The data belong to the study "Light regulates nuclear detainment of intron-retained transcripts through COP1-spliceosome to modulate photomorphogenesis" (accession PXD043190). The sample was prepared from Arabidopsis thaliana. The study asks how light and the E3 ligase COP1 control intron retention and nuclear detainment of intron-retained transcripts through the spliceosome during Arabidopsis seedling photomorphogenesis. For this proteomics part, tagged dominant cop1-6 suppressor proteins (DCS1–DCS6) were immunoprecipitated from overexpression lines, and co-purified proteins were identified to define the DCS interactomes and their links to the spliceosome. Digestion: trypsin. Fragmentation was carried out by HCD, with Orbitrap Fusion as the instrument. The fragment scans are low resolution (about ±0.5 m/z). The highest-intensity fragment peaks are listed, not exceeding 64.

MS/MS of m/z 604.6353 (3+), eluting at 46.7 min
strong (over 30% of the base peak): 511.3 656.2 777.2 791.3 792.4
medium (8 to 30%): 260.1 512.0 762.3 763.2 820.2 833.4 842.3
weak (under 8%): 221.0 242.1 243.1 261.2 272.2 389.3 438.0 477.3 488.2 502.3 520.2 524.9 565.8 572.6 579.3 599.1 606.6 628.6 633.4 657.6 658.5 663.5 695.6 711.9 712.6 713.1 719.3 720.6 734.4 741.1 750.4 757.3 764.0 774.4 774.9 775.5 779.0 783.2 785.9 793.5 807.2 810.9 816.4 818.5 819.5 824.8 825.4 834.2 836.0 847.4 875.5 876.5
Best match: YGSDRPDTRFDLELK
ID confidence: secure
Modified residues: none | Molecular formula: C79H122N22O27 | Calculated monoisotopic mass: 1810.8850 Da | Error: -0.5 ppm | Bond coverage: 5 of 14 | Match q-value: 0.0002 | Order not fixed by the main ion series: Y1-G2, S3-D7, T8-D11, L12-E13
Labelled peaks: 221.0 is b2, 260.1 is y2, 511.3 is y8++, 656.2 is b11++, 777.2 is b13++, 791.3 is b7, 792.4 is b7 isotope, 833.4 is b14++